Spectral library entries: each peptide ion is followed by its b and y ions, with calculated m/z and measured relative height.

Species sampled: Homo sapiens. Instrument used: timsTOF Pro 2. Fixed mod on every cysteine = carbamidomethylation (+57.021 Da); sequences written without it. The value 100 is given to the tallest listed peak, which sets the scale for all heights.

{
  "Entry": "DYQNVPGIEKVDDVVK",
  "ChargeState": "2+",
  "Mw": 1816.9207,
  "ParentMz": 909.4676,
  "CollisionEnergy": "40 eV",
  "peaks": [[279.098, 53, "b2"], [345.250, 55, "y3"], [460.277, 36, "y4"], [521.199, 71, "b4"], [620.267, 48, "b5"], [674.372, 44, "y6"], [802.467, 100, "y7"], [887.426, 52, "b8"], [931.509, 45, "y8"], [1044.594, 48, "y9"], [1198.668, 42, "y11"], [1297.736, 10, "y12"], [1358.659, 24, "b12"], [1473.686, 34, "b13"]]
}

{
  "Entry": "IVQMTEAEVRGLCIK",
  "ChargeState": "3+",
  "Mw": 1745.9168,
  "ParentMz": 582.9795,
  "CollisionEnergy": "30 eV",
  "peaks": [[213.160, 13, "b2"], [260.197, 19, "y2"], [341.218, 10, "b3"], [420.228, 13, "y3"], [423.255, 20, "y7(2+)"], [487.776, 8, "y8(2+)"], [523.295, 15, "y9(2+)"], [533.312, 11, "y4"], [573.307, 15, "b5"], [579.303, 17, "b10(2+)"], [587.816, 27, "y10(2+)"], [590.333, 9, "y5"], [638.340, 32, "y11(2+)"], [703.860, 100, "y12(2+)"], [746.434, 7, "y6"], [767.889, 53, "y13(2+)"], [773.386, 4, "b7"], [800.913, 13, "b14(2+)"], [817.424, 18, "y14(2+)"], [845.503, 9, "y7"], [974.545, 12, "y8"], [1045.582, 11, "y9"], [1174.625, 6, "y10"], [1214.620, 9, "b11"], [1275.673, 4, "y11"], [1406.713, 12, "y12"]]
}

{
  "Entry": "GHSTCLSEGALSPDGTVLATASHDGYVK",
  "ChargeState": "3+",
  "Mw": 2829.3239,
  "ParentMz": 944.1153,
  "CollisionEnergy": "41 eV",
  "peaks": [[466.266, 73, "y4"], [500.711, 88, "b10(2+)"], [543.198, 20, "b5"], [581.293, 56, "y5"], [581.299, 44, "y11(2+)"], [600.769, 53, "b12(2+)"], [630.833, 100, "y12(2+)"], [656.282, 61, "b6"], [718.352, 30, "y6"], [805.384, 59, "y7"], [815.907, 46, "y16(2+)"], [835.378, 34, "b17(2+)"], [859.423, 97, "y17(2+)"], [872.357, 82, "b8"], [876.421, 53, "y8"], [891.920, 77, "b18(2+)"], [915.965, 54, "y18(2+)"], [929.378, 24, "b9"], [951.484, 46, "y19(2+)"], [977.469, 33, "y9"], [979.995, 63, "y20(2+)"], [1000.415, 26, "b10"], [1048.506, 12, "y10"], [1088.032, 40, "y22(2+)"], [1113.499, 42, "b11"], [1161.590, 37, "y11"], [1183.040, 67, "b24(2+)"], [1200.531, 6, "b12"], [1260.658, 6, "y12"], [1275.113, 66, "y25(2+)"], [1318.629, 79, "y26(2+)"]]
}

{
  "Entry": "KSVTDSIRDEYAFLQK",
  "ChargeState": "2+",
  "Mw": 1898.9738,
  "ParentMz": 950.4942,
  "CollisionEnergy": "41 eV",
  "peaks": [[388.255, 100, "y3"], [531.277, 85, "b5"], [535.324, 68, "y4"], [1002.521, 43, "b9"], [1013.494, 33, "y8"], [1369.711, 62, "y11"], [1512.733, 44, "b13"]]
}

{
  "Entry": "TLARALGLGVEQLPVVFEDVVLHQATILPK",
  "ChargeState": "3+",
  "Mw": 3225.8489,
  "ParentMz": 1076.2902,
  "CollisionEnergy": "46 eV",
  "peaks": [[244.166, 67, "y2"], [357.250, 60, "y3"], [642.419, 39, "y6"], [661.893, 100, "b13(2+)"], [770.477, 57, "y7"], [796.504, 62, "b8"], [805.451, 37, "y14(2+)"], [853.525, 90, "b9"], [907.536, 11, "y8"], [1054.591, 55, "b20(2+)"], [1073.617, 33, "y19(2+)"], [1081.636, 40, "b11"], [1104.125, 66, "b21(2+)"], [1187.673, 65, "y21(2+)"], [1218.757, 42, "y11"], [1229.197, 39, "b23(2+)"], [1322.779, 55, "b13"], [1357.778, 83, "y25(2+)"], [1393.297, 47, "y26(2+)"], [1435.811, 43, "b27(2+)"], [1462.826, 58, "y13"], [1492.353, 55, "b28(2+)"]]
}

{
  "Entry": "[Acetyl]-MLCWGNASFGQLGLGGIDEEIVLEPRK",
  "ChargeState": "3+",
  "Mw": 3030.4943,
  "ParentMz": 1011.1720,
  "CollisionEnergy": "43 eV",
  "peaks": [[287.142, 60, "b2"], [400.267, 55, "y3"], [447.173, 84, "b3"], [529.309, 47, "y4"], [614.333, 74, "y10(2+)"], [633.252, 45, "b4"], [642.393, 20, "y5"], [670.875, 59, "y11(2+)"], [690.274, 45, "b5"], [727.896, 57, "y13(2+)"], [741.462, 57, "y6"], [804.317, 10, "b6"], [812.949, 83, "y15(2+)"], [854.546, 64, "y7"], [869.491, 50, "y16(2+)"], [875.354, 67, "b7"], [962.031, 51, "y18(2+)"], [962.386, 52, "b8"], [1035.565, 80, "y19(2+)"], [1079.081, 60, "y20(2+)"], [1112.631, 82, "y9"], [1114.600, 57, "y21(2+)"], [1171.621, 52, "y22(2+)"], [1200.132, 100, "y23(2+)"], [1293.172, 58, "y24(2+)"], [1373.187, 54, "y25(2+)"], [1397.763, 32, "y12"], [1429.729, 31, "y26(2+)"], [1454.785, 14, "y13"]]
}

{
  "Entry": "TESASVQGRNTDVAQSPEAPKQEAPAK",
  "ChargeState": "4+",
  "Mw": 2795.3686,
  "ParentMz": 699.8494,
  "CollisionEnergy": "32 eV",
  "peaks": [[318.130, 72, "b3"], [389.167, 53, "b4"], [434.748, 87, "y8(2+)"], [566.273, 55, "b11(2+)"], [583.314, 16, "y11(2+)"], [643.341, 66, "y6"], [690.859, 100, "y13(2+)"], [775.912, 49, "y15(2+)"], [833.426, 81, "y16(2+)"], [916.448, 32, "b9"], [929.432, 7, "b18(2+)"], [1068.568, 29, "y10"], [1165.621, 28, "y11"]]
}

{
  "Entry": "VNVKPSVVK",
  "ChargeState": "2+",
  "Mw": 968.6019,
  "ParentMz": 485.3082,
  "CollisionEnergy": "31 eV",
  "peaks": [[214.119, 51, "b2"], [246.181, 31, "y2"], [313.187, 36, "b3"], [529.334, 100, "y5"], [625.367, 34, "b6"], [657.429, 93, "y6"], [724.435, 81, "b7"], [756.498, 36, "y7"], [823.504, 17, "b8"], [870.541, 38, "y8"]]
}

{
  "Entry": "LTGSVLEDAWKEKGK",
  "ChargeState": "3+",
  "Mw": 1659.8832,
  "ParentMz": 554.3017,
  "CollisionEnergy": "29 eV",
  "peaks": [[204.134, 24, "y2"], [272.160, 15, "b3"], [332.229, 23, "y3"], [461.272, 18, "y4"], [481.259, 23, "y8(2+)"], [545.780, 33, "y9(2+)"], [589.367, 20, "y5"], [602.322, 25, "y10(2+)"], [651.856, 43, "y11(2+)"], [695.372, 26, "y12(2+)"], [723.883, 100, "y13(2+)"], [757.896, 31, "b14(2+)"], [774.407, 25, "y14(2+)"], [775.446, 30, "y6"], [846.483, 8, "y7"], [961.510, 32, "y8"], [1072.531, 14, "b10"], [1090.553, 21, "y9"], [1203.637, 11, "y10"]]
}

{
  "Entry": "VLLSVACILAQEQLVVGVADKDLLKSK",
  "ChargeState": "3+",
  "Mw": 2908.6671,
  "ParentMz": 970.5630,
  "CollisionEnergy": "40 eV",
  "peaks": [[213.160, 100, "b2"], [326.244, 65, "b3"], [413.276, 75, "b4"], [512.344, 95, "b5"], [583.381, 58, "b6"], [588.408, 55, "y5"], [636.880, 98, "y12(2+)"], [703.435, 38, "y6"], [743.412, 81, "b7"], [856.496, 39, "b8"], [935.536, 70, "y17(2+)"], [946.557, 56, "y8"], [969.580, 55, "b9"], [971.054, 93, "y18(2+)"], [1027.596, 74, "y19(2+)"], [1040.617, 54, "b10"], [1084.138, 88, "y20(2+)"], [1164.154, 48, "y21(2+)"], [1173.684, 74, "y11"], [1199.672, 81, "y22(2+)"], [1292.723, 66, "y24(2+)"], [1349.265, 61, "y25(2+)"]]
}

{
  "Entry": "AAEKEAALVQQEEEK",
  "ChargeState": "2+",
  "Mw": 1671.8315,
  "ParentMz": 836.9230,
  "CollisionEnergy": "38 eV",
  "peaks": [[272.124, 100, "b3"], [400.219, 75, "b4"], [671.336, 63, "b7"], [784.420, 61, "b8"], [790.358, 63, "y6"], [883.488, 67, "b9"], [1401.722, 37, "y12"]]
}

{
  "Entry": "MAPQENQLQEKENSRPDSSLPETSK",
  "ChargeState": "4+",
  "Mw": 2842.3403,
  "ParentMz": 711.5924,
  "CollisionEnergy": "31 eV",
  "peaks": [[799.340, 83, "b7"], [837.918, 100, "y15(2+)"], [1144.062, 46, "y20(2+)"], [1208.583, 7, "y21(2+)"], [1272.612, 39, "y22(2+)"]]
}

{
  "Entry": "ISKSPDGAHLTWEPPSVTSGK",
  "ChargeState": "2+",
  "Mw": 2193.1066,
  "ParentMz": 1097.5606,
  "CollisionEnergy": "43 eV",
  "peaks": [[628.330, 42, "b6"], [685.352, 96, "b7"], [756.389, 42, "b8"], [772.420, 100, "y8"], [901.463, 76, "y9"], [1006.532, 23, "b10"], [1422.701, 79, "b13"]]
}